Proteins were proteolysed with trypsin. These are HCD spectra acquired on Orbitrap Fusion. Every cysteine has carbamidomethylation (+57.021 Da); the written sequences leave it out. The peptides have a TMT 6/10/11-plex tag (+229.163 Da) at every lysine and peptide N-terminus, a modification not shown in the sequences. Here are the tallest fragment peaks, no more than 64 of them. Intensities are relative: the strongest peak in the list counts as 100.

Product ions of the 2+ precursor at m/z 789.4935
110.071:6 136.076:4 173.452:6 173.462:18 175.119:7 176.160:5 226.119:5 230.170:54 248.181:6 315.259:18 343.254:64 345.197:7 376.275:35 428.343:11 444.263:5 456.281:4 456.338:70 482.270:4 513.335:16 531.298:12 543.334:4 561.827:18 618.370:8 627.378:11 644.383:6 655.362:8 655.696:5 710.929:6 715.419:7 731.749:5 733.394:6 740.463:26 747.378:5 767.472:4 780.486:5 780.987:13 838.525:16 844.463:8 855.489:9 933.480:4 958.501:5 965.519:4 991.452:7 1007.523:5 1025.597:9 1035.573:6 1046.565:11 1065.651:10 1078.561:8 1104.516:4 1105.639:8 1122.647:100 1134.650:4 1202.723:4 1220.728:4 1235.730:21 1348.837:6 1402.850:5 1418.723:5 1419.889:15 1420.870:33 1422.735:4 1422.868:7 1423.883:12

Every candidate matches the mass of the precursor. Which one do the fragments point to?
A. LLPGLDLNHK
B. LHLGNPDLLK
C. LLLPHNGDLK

Answer: A
Matching the b and y ions to the spectrum gives 14 for A, 5 for B and 8 for C.

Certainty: 0.99
Annotated peaks: 110.071 immonium H; 230.170 tag ion; 315.259 a1; 343.254 b1; 376.275 y1; 428.343 a2; 456.338 b2; 513.335 y2; 561.827 y8++; 618.370 y9++; 627.378 y3; 740.463 y4; 780.486 precursor-H2O++; 780.987 precursor-NH3++; 838.525 b6; 855.489 y5; 1025.597 y7; 1065.651 b8; 1122.647 y8; 1235.730 y9